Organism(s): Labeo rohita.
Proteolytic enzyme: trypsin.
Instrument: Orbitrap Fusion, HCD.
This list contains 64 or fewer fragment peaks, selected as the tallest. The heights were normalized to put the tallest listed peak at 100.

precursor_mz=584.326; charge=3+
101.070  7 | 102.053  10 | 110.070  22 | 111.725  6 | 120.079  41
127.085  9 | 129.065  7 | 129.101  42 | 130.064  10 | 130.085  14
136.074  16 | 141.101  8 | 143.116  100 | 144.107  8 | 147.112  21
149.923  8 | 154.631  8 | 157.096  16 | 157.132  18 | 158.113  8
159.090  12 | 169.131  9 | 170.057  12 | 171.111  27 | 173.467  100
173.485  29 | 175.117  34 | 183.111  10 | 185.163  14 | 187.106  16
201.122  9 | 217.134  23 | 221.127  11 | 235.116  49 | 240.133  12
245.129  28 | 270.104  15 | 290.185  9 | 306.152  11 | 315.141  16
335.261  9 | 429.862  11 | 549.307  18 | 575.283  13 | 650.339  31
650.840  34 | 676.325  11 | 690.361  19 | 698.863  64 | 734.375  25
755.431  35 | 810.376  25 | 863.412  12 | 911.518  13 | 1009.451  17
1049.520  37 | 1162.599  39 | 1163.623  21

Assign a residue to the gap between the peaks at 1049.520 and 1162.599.
The match is leucine or isoleucine (L/I): gap 113.079, residue mass 113.084.

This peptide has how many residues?
The peptide has 16 residues.

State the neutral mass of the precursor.
Computed: 1749.956 Da. Method: (m/z − 1.00728) × 3.

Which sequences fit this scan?
AVIAPHLSQDAVNFLR
Estimated probability: 0.99

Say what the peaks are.
imm(Q)	101.070
imm(H)	110.070
imm(F)	120.079
a2	143.116
b2	171.111
y1	175.117
int. APH	306.152
y4	549.307
y11(2+)	650.339
y11(2+) isotope	650.840
y12-NH3(2+)	690.361
y12(2+)	698.863
y13(2+)	734.375
y9	1049.520
y10	1162.599